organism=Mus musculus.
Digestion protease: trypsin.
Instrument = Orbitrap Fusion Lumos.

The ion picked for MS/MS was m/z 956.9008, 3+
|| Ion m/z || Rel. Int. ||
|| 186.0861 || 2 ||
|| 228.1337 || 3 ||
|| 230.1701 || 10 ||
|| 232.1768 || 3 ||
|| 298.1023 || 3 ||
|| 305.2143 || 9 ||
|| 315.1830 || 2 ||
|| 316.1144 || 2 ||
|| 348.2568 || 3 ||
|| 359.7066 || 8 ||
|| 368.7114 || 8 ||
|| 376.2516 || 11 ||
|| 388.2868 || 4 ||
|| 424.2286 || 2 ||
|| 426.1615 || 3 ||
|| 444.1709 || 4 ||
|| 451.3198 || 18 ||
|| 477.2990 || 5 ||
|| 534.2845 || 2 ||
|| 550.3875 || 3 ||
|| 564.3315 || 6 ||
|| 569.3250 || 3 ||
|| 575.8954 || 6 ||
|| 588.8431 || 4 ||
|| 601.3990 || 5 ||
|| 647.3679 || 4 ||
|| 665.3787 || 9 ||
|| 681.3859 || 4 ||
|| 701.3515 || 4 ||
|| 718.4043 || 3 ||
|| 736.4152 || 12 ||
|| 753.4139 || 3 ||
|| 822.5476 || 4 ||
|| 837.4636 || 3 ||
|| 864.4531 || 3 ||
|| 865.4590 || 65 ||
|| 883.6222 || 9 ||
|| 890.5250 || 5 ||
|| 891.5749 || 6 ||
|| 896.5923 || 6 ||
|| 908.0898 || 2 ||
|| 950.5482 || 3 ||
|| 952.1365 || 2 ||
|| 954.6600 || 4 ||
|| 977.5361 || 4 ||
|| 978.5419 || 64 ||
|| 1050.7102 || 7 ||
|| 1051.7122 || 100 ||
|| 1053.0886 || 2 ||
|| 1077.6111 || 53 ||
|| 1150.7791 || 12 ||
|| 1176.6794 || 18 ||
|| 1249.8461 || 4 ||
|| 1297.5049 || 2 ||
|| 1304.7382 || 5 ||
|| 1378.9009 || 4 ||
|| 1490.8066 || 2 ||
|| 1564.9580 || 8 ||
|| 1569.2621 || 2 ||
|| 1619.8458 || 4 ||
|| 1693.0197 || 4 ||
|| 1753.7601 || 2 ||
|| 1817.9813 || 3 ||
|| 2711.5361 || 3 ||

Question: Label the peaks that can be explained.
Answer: 1051.71 -> y4, 865.46 -> b6, 978.54 -> b7, 1077.61 -> b8, 1176.68 -> b9, 451.32 -> y1, 736.42 -> b5, 1150.78 -> y5, 376.25 -> b1, 883.62 -> y2, 305.21 -> cleaved tag, 665.38 -> b4, 1564.96 -> y9, 564.33 -> b3, 575.90 -> y5 2+, 1304.74 -> b10, 601.40 -> internal-PAK[TMTpro], 477.30 -> b2, 647.37 -> b4-H2O, 954.66 -> y3, 444.17 -> internal-QGEE, 1378.90 -> y7, 1693.02 -> y10, 1619.85 -> b13, 1249.85 -> y6, 1817.98 -> b15, 950.55 -> a7, 348.26 -> a1, 228.13 -> internal-VQ, 298.10 -> internal-GEE-H2O, 718.40 -> b5-H2O, 837.46 -> a6, 316.11 -> internal-GEE, 1490.81 -> b12, 186.09 -> internal-QG

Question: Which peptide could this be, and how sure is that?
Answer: [TMTpro]-ATSTAELVVQGEEVVPAK[TMTpro]K[TMTpro] (99%)

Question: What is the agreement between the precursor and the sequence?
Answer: The m/z should be 956.9003 in theory, so the error is +0.6 ppm.

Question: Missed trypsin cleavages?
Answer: It contains 1, located after K18.

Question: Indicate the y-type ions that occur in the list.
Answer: y1, y2, y3, y4, y5, y6, y7, y9 and y10.

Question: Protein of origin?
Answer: Titin (Ttn, A2ASS6), residues 185 to 203.